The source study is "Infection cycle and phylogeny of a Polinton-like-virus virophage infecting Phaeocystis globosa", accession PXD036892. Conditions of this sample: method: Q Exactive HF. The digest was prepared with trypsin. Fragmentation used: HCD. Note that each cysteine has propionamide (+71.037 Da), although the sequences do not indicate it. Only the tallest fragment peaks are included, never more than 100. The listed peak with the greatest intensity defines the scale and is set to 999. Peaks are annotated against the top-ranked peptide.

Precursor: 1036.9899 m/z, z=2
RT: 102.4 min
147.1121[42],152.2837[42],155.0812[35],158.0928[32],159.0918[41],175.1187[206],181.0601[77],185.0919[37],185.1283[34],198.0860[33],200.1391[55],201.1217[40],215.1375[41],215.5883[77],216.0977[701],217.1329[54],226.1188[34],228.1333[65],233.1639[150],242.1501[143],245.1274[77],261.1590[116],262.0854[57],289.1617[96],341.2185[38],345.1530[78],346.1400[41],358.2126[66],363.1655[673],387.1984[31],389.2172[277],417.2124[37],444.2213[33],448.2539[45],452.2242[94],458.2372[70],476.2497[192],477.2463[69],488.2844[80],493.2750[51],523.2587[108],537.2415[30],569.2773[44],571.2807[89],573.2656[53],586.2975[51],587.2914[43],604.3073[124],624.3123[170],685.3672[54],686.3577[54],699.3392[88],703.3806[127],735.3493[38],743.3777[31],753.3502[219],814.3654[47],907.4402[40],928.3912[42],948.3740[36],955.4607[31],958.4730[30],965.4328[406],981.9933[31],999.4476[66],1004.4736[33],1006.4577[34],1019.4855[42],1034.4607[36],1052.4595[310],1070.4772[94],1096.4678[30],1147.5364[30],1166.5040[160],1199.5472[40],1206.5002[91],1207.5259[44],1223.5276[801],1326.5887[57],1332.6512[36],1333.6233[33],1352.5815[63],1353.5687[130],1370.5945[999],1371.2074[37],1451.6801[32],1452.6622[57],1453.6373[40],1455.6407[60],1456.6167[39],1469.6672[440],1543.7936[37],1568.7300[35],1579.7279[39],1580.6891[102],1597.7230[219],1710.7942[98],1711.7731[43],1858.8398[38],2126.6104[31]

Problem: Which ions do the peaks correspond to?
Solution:
175.12  y1
289.16  y2
452.22  y3
523.26  y4
624.31  y5
753.35  y6
965.43  y8
1052.46  y9
1166.50  y10
1223.53  y11
1370.59  y12
1469.67  y13
1597.72  y14
1710.79  y15
216.10  b2
363.17  b3
476.25  b4
604.31  b5
703.38  b6
158.09  y1-17
1034.46  y9-18
1206.50  y11-17
1352.58  y12-18
1353.57  y12-17
1580.69  y14-17
198.09  b2-18
345.15  b3-18
346.14  b3-17
458.24  b4-18
586.30  b5-18
685.37  b6-18
1004.47  b9-17
448.25  a4
185.09  int(SP)
200.14  int(QV-28)
228.13  int(QV)
233.16  int(FL-28)
242.15  int(LQ)
261.16  int(FL)
341.22  int(LQV)
389.22  int(QFL)
488.28  int(FLQV)

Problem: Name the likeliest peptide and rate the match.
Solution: SQFLQVFGNSPDETAYNR
Chance of being right: 0.99